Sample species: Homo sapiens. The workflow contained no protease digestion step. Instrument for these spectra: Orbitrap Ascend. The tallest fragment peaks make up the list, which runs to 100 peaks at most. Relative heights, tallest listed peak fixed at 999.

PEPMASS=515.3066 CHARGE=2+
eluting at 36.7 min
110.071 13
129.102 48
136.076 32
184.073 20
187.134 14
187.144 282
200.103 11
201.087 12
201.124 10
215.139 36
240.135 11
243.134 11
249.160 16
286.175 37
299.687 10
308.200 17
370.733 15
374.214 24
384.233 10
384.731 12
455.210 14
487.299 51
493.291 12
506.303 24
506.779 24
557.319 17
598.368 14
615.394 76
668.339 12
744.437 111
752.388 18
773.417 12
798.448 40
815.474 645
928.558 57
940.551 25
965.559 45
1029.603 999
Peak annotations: a2 187.144, y2-H2O 200.103, y2-NH3 201.087, b2 215.139, b3 286.175, y5-NH3(2+) 299.687, y5(2+) 308.200, y3 374.214, y4 487.299, p-H2O(2+) 506.303, y5-NH3 598.368, y5 615.394, y6 744.437, y7-NH3 798.448, y7 815.474, y8 928.558, b8 940.551, p 1029.603
Peptide: TIAEKLRQA
How sure: very high, 99%
PTMs: none
Chemical formula: C44H80N14O14
Matched intensity: 87%
Cleavages seen: 7 of 8
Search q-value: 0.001
Protein match: Sorting nexin-9 (SNX9, Q9Y5X1)
Protein positions: 580-588
Stretches of unproven order: R7-Q8